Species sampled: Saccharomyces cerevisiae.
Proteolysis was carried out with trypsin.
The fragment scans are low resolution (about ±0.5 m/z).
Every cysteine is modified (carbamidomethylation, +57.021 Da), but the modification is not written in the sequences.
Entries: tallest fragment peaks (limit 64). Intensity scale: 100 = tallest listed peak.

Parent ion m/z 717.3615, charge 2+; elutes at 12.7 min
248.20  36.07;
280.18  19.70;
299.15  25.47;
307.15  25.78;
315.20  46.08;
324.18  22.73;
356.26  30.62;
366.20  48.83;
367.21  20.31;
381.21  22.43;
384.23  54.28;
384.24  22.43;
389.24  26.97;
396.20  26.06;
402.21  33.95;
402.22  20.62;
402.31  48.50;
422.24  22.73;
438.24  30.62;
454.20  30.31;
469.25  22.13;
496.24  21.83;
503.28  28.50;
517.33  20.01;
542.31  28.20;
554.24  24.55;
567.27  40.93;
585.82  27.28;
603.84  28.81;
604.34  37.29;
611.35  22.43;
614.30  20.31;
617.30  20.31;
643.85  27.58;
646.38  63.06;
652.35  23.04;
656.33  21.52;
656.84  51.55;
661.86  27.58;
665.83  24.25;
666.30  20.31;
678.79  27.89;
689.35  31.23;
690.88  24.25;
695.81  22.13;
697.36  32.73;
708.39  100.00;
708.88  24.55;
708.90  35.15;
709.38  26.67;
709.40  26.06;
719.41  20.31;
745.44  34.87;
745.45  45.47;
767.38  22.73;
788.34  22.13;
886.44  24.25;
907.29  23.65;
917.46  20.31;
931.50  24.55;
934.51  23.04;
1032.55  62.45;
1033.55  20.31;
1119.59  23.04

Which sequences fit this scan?
LNSSTGEVEDALAK
Certainty: almost certain, 99%

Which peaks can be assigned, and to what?
708.39 is p-H2O^2, 646.38 is y6, 1032.55 is y10, 402.31 is y4, 315.20 is b3, 745.45 is y7, 689.35 is b7, 603.84 is y12^2, 503.28 is b5, 542.31 is b6-H2O, 931.50 is y9, 1119.59 is y11, 384.24 is b4-H2O, 788.34 is b8, 917.46 is b9, 1033.55 is y10 iso1, 517.33 is y5

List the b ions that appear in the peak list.
b3, b5, b7, b8 and b9.

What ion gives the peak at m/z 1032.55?
m/z 1032.55 is due to y10, that is, the last 10 residues (TGEVEDALAK), charge 1+.

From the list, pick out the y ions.
y4, y5, y6, y7, y9, y10, y11 and y12.